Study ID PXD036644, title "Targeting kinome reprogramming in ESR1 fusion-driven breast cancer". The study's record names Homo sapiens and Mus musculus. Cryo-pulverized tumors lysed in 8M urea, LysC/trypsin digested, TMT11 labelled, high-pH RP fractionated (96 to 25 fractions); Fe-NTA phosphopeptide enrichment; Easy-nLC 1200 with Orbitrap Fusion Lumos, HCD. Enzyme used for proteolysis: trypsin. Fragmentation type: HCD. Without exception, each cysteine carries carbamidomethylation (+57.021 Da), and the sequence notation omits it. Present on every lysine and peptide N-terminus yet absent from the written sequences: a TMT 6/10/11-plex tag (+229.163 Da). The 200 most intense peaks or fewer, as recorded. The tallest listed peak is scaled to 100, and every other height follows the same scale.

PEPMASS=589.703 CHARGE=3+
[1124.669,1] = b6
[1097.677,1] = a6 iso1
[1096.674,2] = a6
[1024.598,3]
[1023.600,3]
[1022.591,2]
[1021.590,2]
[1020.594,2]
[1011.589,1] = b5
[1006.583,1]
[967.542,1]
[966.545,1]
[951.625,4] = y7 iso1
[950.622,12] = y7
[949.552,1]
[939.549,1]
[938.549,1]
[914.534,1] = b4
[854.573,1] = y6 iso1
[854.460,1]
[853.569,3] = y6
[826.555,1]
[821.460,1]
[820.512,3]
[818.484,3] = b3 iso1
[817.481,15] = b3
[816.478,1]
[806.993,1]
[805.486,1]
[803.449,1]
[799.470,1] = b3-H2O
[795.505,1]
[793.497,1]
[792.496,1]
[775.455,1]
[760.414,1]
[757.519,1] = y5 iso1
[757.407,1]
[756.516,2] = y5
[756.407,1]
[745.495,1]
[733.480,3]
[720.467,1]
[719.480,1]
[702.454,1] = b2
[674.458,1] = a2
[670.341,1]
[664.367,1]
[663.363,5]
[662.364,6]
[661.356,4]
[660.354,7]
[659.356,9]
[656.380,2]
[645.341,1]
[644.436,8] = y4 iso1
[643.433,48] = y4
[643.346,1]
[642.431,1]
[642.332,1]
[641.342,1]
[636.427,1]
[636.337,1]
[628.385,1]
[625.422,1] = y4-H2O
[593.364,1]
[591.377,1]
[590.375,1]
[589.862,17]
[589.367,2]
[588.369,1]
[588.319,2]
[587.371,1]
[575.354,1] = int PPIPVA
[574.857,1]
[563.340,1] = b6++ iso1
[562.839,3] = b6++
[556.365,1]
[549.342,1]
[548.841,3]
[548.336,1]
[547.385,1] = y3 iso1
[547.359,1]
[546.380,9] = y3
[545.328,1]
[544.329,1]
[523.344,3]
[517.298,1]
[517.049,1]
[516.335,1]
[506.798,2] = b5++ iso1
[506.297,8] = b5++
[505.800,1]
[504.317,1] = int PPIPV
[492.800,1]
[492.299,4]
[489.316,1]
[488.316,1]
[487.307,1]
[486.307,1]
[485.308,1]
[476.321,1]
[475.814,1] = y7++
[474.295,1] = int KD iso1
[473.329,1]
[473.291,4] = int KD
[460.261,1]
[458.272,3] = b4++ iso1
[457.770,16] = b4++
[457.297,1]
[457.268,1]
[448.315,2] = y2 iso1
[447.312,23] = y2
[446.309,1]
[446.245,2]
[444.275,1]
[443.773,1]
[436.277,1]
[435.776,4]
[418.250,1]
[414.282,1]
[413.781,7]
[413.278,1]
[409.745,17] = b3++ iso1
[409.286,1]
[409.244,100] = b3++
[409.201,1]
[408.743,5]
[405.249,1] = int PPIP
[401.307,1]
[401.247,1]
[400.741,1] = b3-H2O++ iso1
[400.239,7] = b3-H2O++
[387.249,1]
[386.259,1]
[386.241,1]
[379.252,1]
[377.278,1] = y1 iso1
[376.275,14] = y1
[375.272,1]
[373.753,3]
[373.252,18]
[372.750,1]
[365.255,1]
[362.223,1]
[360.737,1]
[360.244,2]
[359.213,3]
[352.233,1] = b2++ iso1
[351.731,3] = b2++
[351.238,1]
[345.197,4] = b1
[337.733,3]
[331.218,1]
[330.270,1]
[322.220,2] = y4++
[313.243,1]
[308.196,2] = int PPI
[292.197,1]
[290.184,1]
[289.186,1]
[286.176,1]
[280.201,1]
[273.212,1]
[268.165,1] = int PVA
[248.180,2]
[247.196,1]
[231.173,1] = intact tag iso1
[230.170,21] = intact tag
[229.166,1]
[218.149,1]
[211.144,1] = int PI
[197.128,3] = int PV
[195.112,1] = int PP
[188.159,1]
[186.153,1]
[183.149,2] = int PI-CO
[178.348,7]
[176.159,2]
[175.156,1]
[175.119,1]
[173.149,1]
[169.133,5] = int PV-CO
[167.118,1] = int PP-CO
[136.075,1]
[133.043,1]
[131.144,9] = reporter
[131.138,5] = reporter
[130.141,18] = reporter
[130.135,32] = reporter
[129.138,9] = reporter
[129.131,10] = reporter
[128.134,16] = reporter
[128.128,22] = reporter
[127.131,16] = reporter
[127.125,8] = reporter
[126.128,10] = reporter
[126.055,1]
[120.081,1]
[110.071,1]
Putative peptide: DKDPPIPVAK
Conf.: 99%
Modified residues: only the fixed ones; Formula: C73[13C]12H142N15[15N]3O21; Intensity explained: 71%